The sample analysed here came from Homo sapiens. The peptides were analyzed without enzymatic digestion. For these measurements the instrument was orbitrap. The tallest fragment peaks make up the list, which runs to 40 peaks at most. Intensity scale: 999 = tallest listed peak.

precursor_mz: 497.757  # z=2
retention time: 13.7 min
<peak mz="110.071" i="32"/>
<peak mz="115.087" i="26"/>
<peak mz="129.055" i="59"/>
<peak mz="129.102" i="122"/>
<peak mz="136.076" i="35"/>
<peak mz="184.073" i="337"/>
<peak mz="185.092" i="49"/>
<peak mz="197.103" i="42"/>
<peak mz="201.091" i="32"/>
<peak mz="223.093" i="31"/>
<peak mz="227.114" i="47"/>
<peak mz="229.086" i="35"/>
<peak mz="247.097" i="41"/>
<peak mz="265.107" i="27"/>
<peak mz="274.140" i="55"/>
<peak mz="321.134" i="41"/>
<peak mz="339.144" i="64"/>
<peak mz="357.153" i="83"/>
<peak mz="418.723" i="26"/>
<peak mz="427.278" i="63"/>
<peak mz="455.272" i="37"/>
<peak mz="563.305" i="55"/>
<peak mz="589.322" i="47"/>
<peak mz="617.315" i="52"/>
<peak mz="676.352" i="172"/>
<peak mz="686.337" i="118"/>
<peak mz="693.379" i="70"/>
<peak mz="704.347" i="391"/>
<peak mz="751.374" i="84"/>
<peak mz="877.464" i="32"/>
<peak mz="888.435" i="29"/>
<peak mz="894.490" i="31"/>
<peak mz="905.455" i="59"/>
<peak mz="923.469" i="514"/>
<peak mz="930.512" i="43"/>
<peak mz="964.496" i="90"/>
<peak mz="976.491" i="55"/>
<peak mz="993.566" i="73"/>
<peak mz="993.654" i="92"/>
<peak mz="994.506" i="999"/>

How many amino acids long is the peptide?
Number of residues: 9.

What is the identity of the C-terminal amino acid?
A, that is, alanine.

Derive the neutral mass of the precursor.
Take the m/z, subtract 1.00728, multiply what remains by 2, and you get 993.499 Da.

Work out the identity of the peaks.
Imm-Y	136.08
b_2-NH3	227.11
y_3	274.14
b_4	563.31
b_5-NH3	617.32
b_6-NH3	704.35
y_7	751.37
a_8	877.46
b_8-NH3	888.44
b_8	905.46
parent	994.51

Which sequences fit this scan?
SRYRASPSA, probability 99%

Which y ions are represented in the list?
y3 and y7.

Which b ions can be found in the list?
b4 and b8.

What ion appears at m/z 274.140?
The identity of the m/z 274.140 peak is y_3: the last 3 residues (PSA), charge 1+.

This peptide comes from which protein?
Probable E3 ubiquitin-protein ligase HECTD4 (HECTD4, Q9Y4D8), residues 88 to 96.